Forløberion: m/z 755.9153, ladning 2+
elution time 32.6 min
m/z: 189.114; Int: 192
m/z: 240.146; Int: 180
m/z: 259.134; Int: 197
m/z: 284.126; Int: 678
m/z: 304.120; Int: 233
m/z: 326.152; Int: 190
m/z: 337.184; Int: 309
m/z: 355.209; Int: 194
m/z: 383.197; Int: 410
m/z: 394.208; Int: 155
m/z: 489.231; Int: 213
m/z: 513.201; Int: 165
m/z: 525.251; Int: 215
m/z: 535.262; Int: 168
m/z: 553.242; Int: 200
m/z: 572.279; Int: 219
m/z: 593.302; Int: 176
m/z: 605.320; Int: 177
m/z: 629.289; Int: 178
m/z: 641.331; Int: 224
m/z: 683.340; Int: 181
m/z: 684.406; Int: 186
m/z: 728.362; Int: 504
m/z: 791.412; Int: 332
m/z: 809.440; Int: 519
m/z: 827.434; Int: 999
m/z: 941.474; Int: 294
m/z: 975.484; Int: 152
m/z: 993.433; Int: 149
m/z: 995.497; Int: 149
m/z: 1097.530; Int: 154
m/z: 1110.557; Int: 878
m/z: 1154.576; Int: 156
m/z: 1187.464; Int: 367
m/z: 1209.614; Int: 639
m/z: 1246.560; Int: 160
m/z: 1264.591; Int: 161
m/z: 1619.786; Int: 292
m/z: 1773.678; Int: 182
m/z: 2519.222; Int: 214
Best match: SPATTNGVVPADVILG (90%)
Mods: none
Intensity explained: 47%
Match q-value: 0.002
Precursor neutral mass: 1509.816 Da
Peak labels:
284.126: int(PAD)
383.197: int(VPAD)
572.279: b6+
629.289: b7+
684.406: y7+
728.362: b8+
809.440: b9-H2O+
827.434: b9+
995.497: b11+
1110.557: b12+
1209.614: b13+

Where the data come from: The sample material stems from Homo sapiens. The sample: run type: fraction series; strain: IHW09075; material: HLA-homozygous B lymphoblastoid cells; medium: RPMI with 15% fetal bovine serum and sodium pyruvate; extract: HLA-DQ-bound peptides (SPVL3 antibody affinity eluate); fraction: RP-HPLC fraction 23. No protease was added before measurement. Instrument = TripleTOF 5600.